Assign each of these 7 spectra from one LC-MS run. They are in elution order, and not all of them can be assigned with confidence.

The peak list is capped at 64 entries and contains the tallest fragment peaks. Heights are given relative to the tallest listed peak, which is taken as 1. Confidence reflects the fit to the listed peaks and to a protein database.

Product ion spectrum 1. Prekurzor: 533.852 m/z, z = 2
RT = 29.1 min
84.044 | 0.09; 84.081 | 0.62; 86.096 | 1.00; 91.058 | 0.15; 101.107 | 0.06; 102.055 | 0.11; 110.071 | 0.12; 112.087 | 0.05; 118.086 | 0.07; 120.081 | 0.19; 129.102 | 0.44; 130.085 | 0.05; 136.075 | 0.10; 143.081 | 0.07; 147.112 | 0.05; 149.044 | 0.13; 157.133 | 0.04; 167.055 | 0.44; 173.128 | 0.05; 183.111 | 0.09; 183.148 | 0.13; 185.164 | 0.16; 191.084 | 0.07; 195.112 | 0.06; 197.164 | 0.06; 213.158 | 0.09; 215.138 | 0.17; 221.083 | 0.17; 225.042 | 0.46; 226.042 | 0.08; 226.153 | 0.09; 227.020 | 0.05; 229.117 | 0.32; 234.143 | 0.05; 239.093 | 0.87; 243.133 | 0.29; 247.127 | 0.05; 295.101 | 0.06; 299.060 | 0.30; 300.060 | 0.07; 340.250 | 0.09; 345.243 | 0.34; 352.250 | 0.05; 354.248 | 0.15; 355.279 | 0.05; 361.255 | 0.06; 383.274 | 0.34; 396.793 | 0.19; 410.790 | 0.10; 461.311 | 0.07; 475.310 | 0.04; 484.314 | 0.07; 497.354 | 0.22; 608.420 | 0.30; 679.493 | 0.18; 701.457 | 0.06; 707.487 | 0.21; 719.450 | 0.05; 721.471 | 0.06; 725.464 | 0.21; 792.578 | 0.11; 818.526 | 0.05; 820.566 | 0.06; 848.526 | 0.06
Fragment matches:
y1 +V 118.086
y2 +E 247.127
b3 +RIL 383.274
b5 +PK 608.420
b6 +V 707.487
b6^2+ 354.248
b7 +L 820.566
b7^2+ 410.790
b8^2+ +E 475.310
y2-H2O 229.117
b6-H2O^2+ 345.243
a3 355.279
a6 679.493
a7 792.578
immonium E-H2O 84.044
immonium K-NH3 84.081
immonium L/I 86.096
immonium K 101.107
immonium E 102.055
immonium R-NH3 112.087
Possible identities:
1. RILPKVLEV [likely, 80%]

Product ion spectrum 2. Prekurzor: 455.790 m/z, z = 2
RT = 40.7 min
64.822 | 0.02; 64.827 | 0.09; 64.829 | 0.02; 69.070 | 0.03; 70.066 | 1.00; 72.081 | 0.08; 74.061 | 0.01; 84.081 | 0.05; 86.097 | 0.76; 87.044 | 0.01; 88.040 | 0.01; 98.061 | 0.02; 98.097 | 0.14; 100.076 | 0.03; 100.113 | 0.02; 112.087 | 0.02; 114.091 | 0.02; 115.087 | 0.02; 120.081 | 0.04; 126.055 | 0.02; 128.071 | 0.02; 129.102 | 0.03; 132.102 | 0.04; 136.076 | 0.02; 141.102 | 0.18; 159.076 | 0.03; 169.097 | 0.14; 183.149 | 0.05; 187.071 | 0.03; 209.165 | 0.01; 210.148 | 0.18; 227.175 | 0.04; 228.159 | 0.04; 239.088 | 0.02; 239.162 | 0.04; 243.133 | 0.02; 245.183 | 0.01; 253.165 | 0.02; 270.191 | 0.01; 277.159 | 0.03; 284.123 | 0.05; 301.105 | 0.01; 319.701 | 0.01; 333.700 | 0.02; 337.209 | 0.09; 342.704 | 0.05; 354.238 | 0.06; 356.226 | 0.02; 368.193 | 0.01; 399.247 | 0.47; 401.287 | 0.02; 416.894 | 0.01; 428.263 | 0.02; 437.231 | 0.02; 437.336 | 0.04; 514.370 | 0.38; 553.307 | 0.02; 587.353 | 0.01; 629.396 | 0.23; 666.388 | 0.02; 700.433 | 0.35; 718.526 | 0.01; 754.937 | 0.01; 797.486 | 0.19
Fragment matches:
y1 +I 132.102
y2 +I 245.183
y3 +R 401.287
y4 +L 514.370
y5 +D 629.396
y6 +A 700.433
y7 +P 797.486
y7^2+ 399.247
b6 666.388
b6^2+ 333.700
y1-H2O 114.091
y2-H2O 227.175
a2 183.149
internal-PA-CO 141.102
internal-AD-CO 159.076
internal-PA 169.097
internal-AD 187.071
internal-LR 270.191
internal-PAD 284.123
internal-PADLR 553.307
immonium P 70.066
immonium L/I 86.097
immonium D 88.040
immonium R-NH3 112.087
Possible identities:
1. IPADLRII [near certain, 98%]

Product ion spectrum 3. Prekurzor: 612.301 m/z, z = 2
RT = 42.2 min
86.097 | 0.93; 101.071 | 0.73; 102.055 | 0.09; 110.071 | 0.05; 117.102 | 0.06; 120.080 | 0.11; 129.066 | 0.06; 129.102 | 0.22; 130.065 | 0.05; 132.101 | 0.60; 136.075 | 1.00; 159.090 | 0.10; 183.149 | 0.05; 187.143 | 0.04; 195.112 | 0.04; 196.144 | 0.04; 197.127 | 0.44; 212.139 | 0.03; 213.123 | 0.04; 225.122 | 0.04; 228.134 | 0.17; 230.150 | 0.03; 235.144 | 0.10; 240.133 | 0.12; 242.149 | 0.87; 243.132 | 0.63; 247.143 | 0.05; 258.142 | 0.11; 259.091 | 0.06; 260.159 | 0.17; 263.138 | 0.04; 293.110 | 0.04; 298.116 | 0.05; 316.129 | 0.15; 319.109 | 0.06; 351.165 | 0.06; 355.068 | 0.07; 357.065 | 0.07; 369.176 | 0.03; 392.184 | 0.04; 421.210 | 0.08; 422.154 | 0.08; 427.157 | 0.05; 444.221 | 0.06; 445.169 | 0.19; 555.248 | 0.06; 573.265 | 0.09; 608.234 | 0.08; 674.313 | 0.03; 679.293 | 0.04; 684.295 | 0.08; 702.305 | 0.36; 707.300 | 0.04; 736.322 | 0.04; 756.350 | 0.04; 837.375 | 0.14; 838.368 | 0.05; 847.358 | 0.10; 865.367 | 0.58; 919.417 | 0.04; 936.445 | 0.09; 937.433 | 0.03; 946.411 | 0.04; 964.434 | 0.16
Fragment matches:
y1 +I 132.101
y2 +Q 260.159
b2 +KE 258.142
b3 +W 444.221
b4 +E 573.265
b5 +E 702.305
b6 +Y 865.367
b7 +V 964.434
y2-H2O 242.149
y2-NH3 243.132
b2-H2O 240.133
b4-H2O 555.248
b5-H2O 684.295
b6-H2O 847.358
a2 230.150
a5 674.313
a6 837.375
a7 936.445
internal-VQ 228.134
internal-YV-CO 235.144
internal-EE 259.091
internal-YV 263.138
internal-EY 293.110
internal-EW-H2O 298.116
internal-EW 316.129
internal-EEY 422.154
internal-EWE-H2O 427.157
internal-EWE 445.169
internal-WEEY 608.234
immonium L/I 86.097
immonium Q 101.071
immonium E 102.055
immonium Y 136.075
immonium W 159.090
Possible identities:
1. KEWEEYVQI [near certain, 98%]

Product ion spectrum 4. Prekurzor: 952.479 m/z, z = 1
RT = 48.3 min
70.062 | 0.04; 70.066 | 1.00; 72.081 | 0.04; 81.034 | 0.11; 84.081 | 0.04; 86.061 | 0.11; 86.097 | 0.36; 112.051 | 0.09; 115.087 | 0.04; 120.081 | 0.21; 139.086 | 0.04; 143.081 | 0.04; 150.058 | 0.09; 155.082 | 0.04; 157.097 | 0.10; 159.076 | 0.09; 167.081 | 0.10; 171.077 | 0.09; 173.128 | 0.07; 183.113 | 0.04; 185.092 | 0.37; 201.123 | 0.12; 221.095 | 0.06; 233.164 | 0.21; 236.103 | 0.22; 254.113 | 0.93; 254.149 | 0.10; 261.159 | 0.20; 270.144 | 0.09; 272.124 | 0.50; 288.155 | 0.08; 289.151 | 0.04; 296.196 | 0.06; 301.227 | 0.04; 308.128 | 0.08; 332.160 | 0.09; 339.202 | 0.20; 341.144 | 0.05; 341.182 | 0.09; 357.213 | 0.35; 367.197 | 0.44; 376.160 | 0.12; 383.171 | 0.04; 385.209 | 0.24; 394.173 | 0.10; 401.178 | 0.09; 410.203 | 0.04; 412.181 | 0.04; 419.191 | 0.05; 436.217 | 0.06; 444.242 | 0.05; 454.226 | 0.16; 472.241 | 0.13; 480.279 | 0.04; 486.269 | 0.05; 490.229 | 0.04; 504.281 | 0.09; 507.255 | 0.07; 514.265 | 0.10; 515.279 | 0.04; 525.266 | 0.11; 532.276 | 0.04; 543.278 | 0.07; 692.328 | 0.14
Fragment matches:
y1 +M 150.058
y2 +A 221.095
y3 +S 308.128
y7 692.328
b2 +IF 261.159
b5 +PSS 532.276
y5-H2O 490.229
b5-H2O 514.265
a2 233.164
a5 504.281
internal-PSS-H2O 254.113
internal-SSI-H2O 270.144
internal-PSS 272.124
internal-SSI 288.155
internal-FPS 332.160
internal-PSSI 385.209
internal-FPSS 419.191
internal-PSSIS 472.241
internal-PSSISA 543.278
immonium P 70.066
immonium L/I 86.097
immonium F 120.081
Possible identities:
1. IFPSSISAM [very likely, 90%]

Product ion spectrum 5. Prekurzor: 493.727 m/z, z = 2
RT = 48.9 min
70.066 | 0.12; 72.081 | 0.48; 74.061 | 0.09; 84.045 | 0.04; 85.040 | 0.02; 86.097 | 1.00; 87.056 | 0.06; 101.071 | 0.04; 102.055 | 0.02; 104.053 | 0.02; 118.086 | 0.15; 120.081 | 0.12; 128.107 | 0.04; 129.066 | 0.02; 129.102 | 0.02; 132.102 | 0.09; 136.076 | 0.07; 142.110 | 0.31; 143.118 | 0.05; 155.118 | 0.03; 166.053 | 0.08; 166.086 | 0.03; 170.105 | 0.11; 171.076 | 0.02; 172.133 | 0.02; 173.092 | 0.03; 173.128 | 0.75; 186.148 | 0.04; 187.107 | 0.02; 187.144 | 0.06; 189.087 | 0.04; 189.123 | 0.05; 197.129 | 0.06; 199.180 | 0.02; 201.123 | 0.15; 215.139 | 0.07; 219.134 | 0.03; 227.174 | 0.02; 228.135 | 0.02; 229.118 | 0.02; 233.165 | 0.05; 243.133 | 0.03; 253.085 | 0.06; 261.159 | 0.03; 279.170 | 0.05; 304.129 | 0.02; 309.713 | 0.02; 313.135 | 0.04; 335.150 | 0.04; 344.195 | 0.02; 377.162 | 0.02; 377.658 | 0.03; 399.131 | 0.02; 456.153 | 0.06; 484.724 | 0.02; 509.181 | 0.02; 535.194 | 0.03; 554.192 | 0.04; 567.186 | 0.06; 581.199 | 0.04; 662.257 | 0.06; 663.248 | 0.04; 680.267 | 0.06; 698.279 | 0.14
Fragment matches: none
Possible identities: no peptide assigned

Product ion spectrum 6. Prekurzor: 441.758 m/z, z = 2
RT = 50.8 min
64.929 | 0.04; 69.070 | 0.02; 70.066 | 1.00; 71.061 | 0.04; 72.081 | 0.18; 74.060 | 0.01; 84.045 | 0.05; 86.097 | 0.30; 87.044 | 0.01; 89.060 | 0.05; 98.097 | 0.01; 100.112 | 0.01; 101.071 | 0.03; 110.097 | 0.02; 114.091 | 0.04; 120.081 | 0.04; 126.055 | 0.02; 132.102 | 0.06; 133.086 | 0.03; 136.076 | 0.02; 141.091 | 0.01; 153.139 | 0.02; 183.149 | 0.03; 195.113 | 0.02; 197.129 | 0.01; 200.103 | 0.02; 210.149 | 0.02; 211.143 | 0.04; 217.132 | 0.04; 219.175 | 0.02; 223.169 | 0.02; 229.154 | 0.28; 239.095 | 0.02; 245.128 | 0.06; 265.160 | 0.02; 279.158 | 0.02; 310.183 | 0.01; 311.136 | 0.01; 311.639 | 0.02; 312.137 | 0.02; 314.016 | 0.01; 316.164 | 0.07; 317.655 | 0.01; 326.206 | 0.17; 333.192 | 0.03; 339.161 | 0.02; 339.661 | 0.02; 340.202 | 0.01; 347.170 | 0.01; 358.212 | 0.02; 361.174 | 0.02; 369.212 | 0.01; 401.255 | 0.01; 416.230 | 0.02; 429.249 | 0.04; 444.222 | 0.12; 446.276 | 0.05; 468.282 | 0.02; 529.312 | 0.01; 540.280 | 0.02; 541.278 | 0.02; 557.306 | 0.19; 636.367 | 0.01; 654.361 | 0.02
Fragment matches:
y1 +L 132.102
y2 +P 229.154
y3 +P 326.206
b2 +IP 211.143
b3 +F 358.212
b4 +A 429.249
b5 +Q 557.306
b6 +P 654.361
y1-H2O 114.091
b3-H2O 340.202
b5-NH3 540.280
a2 183.149
a4 401.255
a5 529.312
internal-PP 195.113
internal-AQ 200.103
internal-PF-CO 217.132
internal-PF 245.128
internal-PFA 316.164
internal-FAQ 347.170
internal-PFAQ 444.222
internal-PFAQP 541.278
immonium P 70.066
immonium Q-NH3 84.045
immonium L/I 86.097
immonium Q 101.071
immonium F 120.081
Possible identities:
1. IPFAQPPL [likely, 75%]
2. APFLQPPL [long shot, 15%]

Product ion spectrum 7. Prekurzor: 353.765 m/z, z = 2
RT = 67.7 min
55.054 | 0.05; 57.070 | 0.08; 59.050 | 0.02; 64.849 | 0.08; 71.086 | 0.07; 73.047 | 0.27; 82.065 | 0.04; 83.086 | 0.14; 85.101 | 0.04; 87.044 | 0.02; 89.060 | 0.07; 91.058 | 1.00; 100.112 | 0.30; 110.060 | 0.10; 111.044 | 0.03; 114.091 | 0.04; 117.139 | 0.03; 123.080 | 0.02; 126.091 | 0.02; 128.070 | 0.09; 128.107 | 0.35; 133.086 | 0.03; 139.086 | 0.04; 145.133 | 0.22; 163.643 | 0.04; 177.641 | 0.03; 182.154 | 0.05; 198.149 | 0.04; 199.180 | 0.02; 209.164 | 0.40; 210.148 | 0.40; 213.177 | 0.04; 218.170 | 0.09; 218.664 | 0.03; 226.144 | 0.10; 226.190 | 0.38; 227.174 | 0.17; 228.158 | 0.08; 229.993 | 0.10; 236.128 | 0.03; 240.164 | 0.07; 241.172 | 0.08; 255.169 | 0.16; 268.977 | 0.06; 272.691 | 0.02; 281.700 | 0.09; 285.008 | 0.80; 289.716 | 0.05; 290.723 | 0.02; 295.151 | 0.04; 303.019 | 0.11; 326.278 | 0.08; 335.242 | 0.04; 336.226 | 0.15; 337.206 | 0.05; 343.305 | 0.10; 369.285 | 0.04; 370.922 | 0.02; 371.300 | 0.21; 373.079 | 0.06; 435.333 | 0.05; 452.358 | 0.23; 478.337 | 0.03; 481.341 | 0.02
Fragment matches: none
Possible identities: none found

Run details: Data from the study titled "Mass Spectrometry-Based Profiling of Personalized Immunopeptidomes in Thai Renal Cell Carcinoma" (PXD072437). Source species: Homo sapiens. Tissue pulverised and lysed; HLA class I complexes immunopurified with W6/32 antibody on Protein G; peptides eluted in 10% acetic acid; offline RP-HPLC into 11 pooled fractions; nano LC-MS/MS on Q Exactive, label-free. Prep note: protease digestion skipped. The mass spectrometer was Q Exactive HF.